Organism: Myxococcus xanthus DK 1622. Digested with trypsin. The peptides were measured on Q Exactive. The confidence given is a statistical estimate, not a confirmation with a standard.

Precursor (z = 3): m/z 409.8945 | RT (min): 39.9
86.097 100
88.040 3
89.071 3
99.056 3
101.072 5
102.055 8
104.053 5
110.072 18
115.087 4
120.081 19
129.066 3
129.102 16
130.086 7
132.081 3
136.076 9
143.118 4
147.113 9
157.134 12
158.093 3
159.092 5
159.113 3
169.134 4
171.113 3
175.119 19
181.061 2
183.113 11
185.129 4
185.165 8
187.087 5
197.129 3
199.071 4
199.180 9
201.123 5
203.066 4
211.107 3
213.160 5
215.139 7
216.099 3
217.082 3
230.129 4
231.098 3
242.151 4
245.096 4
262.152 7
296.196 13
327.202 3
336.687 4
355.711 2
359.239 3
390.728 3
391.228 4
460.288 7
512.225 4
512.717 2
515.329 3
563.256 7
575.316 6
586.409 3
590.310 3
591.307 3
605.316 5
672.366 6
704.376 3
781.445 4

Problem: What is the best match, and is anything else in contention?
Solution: SQVAAVPDTLAR
P(correct): 99%
Competing matches: none in contention

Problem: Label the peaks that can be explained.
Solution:
| m/z | ion |
|---|---|
| 86.097 | imm L/I |
| 175.119 | y1 |
| 460.288 | y4 |
| 672.366 | y6 |
| 575.316 | y5 |
| 101.072 | imm Q |
| 336.687 | y6^2+ |
| 242.151 | int(VAA) |
| 199.071 | b2-NH3 |
| 216.099 | b2 |
| 88.040 | imm D |
| 158.093 | y1-NH3 |
| 359.239 | y3 |

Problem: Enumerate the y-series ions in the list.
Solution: y1, y3, y4, y5 and y6.

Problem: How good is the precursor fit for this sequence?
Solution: The error is -0.2 ppm, given a calculated m/z of 409.8946.

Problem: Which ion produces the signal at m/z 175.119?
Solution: Ion: y1. m/z: 175.119. Corresponds to the last residue (R), charge 1+.

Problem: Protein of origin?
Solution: Lipoprotein (MXAN_7039, Q1CWS1), residues 471 to 482.